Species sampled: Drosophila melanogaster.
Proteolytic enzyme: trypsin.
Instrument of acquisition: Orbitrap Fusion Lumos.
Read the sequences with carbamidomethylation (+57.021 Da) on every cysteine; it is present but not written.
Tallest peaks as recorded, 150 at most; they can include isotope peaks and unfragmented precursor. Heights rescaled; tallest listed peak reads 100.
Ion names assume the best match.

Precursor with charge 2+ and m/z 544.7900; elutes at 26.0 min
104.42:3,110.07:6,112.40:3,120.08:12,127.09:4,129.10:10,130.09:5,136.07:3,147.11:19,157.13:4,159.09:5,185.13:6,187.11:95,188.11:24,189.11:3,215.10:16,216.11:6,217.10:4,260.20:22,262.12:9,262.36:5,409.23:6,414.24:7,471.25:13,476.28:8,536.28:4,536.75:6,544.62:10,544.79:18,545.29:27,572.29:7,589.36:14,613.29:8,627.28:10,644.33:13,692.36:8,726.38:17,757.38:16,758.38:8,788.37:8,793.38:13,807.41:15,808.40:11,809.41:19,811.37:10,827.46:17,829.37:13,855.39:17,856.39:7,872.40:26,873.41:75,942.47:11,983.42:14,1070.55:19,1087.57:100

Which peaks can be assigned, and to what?
147.11 is y1, 260.20 is y2, 476.28 is y4, 589.36 is y5, 827.46 is y7, 414.24 is y7(2+), 471.25 is y8(2+), 262.12 is b2, 829.37 is b7, 942.47 is b8, 129.10 is y1-H2O, 130.09 is y1-NH3, 811.37 is b7-H2O, 536.28 is p-NH3(2+), 544.79 is p(2+), 110.07 is immonium H, 120.08 is immonium F

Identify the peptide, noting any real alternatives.
FNTHLSEIK
ID confidence: firm

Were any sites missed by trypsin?
No missed sites.